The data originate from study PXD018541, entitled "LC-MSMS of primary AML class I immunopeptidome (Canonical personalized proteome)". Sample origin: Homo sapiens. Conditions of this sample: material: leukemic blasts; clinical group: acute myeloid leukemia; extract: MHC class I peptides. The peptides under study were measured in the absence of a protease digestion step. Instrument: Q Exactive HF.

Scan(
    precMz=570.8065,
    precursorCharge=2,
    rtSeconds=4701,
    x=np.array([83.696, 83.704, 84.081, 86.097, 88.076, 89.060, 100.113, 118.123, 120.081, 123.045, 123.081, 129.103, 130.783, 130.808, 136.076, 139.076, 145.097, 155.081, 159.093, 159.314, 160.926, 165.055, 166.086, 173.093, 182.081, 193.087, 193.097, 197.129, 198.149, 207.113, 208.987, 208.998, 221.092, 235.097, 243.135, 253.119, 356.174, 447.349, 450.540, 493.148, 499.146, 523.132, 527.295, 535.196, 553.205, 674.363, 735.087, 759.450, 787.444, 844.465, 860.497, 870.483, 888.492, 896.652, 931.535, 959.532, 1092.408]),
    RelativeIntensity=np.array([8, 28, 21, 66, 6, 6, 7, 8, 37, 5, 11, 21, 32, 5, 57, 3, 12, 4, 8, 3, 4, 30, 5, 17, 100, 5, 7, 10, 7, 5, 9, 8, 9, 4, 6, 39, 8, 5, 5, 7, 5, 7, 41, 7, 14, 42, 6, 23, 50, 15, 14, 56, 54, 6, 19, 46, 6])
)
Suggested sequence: RLQEFLTAY
ID confidence: high, 99%
Molecular formula: C53H81N13O15
Calculated monoisotopic mass: 1139.5975 Da
Precursor mass error: +0.8 ppm
Intensity explained: 65%
From protein: Microtubule-associated serine/threonine-protein kinase 3 (MAST3, O60307)
Taxon: Homo sapiens
Fragment annotation: 182.081 -> y1 +Y; 253.119 -> y2 +A; 527.295 -> b4; 674.363 -> b5 +F; 787.444 -> b6 +L; 888.492 -> b7 +T; 959.532 -> b8 +A; 870.483 -> b7-H2O; 759.450 -> a6; 860.497 -> a7; 931.535 -> a8; 145.097 -> int(TA-CO); 155.081 -> int(TA-H2O); 173.093 -> int(TA); 86.097 -> immonium L/I; 120.081 -> immonium F; 136.076 -> immonium Y